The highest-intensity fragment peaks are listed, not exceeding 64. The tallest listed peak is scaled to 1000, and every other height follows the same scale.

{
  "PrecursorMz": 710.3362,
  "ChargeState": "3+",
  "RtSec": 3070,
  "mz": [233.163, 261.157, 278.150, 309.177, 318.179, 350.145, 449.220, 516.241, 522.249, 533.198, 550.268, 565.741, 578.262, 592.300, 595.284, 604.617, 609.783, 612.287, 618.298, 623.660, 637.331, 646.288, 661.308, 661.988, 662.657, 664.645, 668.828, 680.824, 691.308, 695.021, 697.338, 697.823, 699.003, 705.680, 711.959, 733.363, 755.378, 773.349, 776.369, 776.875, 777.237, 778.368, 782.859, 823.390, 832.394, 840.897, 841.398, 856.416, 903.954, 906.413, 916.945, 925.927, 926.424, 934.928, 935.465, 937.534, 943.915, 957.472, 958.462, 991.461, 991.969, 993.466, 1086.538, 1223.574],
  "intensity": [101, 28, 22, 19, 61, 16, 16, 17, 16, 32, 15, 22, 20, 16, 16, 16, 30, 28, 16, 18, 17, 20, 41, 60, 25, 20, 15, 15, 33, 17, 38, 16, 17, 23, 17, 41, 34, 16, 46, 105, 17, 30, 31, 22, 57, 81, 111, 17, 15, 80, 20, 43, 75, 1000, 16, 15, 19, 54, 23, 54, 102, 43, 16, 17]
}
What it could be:
  FIGMESAGIHETTYNSIMK (confidence 99%)
Modified residues: none
Formula: C93H145N23O30S2
Calculated mass: 2127.9969 Da
Precursor mass error: -4.8 ppm
Backbone bonds with an ion: 14 of 18
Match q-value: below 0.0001
Precursor neutral mass: 2127.987 Da
Fragment ions: 934.93 (y17 2+), 841.40 (y15 2+ isotope), 991.97 (y18 2+ isotope), 233.16 (a2), 840.90 (y15 2+), 906.41 (y16 2+), 926.42 (b17 2+), 318.18 (b3), 832.39 (y15-NH3 2+), 991.46 (y18 2+), 957.47 (y8), 776.37 (y14 2+), 925.93 (y17-H2O 2+), 697.34 (y12 2+), 755.38 (y6), 261.16 (b2), 612.29 (y10 2+), 278.15 (y2), 578.26 (b5), 856.42 (y7), 1223.57 (y10), 522.25 (b10 2+), 592.30 (y5), 449.22 (b4), 550.27 (a5), 668.83 (y11 2+)

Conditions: The sample analysed here came from Homo sapiens. Tissue ground under liquid nitrogen, lysed, TCA precipitated, trypsin digested; phosphopeptides enriched by IMAC; nanoElute reversed-phase gradient, timsTOF Pro in PASEF mode. Conditions of this sample: material: esophagogastric junction tissue. Digestion protease: trypsin.